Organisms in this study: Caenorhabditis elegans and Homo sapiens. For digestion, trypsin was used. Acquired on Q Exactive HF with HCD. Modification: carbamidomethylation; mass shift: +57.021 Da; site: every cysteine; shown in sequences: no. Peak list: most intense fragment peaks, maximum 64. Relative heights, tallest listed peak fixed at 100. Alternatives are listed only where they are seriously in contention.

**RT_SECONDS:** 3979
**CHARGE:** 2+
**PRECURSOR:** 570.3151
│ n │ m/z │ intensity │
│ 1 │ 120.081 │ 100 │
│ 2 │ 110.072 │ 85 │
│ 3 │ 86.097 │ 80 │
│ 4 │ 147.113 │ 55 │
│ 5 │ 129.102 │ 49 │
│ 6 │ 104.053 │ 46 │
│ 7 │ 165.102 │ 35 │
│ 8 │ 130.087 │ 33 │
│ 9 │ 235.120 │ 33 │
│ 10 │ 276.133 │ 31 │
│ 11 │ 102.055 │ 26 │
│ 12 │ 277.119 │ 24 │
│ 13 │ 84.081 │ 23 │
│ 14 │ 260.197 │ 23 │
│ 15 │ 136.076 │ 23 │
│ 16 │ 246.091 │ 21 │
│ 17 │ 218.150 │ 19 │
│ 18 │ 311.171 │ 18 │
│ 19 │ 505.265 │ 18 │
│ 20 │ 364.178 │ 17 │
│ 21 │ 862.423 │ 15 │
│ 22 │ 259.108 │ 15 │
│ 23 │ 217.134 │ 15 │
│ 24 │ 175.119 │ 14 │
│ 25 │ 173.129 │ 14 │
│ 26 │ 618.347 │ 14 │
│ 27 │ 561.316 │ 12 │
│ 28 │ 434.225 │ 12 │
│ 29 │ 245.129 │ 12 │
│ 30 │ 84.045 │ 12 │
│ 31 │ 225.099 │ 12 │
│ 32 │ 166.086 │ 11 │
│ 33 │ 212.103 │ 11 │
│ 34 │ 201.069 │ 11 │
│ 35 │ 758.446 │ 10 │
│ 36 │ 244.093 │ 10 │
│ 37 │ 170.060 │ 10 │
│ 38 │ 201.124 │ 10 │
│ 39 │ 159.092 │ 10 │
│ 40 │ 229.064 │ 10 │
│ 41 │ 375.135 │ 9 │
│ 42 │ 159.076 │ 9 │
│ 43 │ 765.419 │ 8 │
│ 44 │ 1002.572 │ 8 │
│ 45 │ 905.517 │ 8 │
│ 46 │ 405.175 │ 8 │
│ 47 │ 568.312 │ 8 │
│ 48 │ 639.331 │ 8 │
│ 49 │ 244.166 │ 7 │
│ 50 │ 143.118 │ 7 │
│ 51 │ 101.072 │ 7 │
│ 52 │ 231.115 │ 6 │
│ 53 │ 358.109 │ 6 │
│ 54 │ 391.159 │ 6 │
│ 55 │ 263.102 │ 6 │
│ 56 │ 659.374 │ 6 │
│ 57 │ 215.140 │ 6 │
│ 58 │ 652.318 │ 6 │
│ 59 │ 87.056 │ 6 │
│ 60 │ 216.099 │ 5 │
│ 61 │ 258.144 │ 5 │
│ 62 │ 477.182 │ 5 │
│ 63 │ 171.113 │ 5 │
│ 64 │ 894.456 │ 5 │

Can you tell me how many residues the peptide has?
10 residues long.

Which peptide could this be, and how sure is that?
- HPFVGNVELK [secure, 99%]

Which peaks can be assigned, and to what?
- 147.11: y1+
- 260.20: y2+
- 659.37: y6+
- 758.45: y7+
- 905.52: y8+
- 1002.57: y9+
- 235.12: b2+
- 652.32: b6+
- 129.10: y1-H2O+
- 130.09: y1-NH3+
- 364.18: b3-H2O+
- 862.42: b8-H2O+
- 561.32: p-H2O++
- 217.13: internal PF-CO
- 245.13: internal PF
- 84.05: imm(E-H2O)
- 84.08: imm(K-NH3)
- 86.10: imm(L/I)
- 87.06: imm(N)
- 102.06: imm(E)
- 110.07: imm(H)
- 120.08: imm(F)